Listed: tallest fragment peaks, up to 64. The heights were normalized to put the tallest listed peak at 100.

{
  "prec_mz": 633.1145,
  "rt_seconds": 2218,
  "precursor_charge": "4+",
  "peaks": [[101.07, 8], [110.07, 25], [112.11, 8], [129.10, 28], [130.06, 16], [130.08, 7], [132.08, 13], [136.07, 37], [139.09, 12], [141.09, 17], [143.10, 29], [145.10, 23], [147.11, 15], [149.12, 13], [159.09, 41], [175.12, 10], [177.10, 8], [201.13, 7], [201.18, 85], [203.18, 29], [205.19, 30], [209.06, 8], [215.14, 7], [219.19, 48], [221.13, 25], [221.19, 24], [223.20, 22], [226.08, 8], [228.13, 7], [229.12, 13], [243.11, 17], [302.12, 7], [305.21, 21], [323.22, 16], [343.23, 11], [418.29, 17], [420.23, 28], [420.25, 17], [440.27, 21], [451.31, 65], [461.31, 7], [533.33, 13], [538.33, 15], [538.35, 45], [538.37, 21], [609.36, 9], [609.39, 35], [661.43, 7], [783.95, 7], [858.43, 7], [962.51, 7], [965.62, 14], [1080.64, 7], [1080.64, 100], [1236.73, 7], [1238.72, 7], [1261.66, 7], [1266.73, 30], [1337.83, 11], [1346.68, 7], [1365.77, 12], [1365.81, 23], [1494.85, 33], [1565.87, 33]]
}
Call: (itraq8)-DLK(itraq8)DWVEALNQASK(itraq8) [high, 99%]
PTMs: an iTRAQ 8-plex tag on the N-terminus, an iTRAQ 8-plex tag on K3 and an iTRAQ 8-plex tag on K14
Theoretical neutral mass: 2528.4367 Da
Precursor error: -3.1 ppm
Matched intensity: 36%
Backbone bonds with an ion: 11 of 13
From protein: PH domain-containing protein (PLEKHA2, A0ABI7ZFH9)
Protein positions: 132-145
Organism: Felis catus
Observed mass: 2528.429 Da
Ions assigned:
m/z 101.07: Imm-Q
m/z 159.09: Imm-W
m/z 420.23: b1
m/z 451.31: y1
m/z 533.33: b2
m/z 538.35: y2
m/z 609.39: y3
m/z 965.62: b3
m/z 1080.64: b4
m/z 1266.73: b5
m/z 1365.81: b6
m/z 1494.85: b7
m/z 1565.87: b8

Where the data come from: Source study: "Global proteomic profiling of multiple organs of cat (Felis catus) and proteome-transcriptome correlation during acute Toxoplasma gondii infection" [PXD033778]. The sample is from Felis catus. Peptides were produced with trypsin as the protease. What were the spectra measured on? TripleTOF 5600.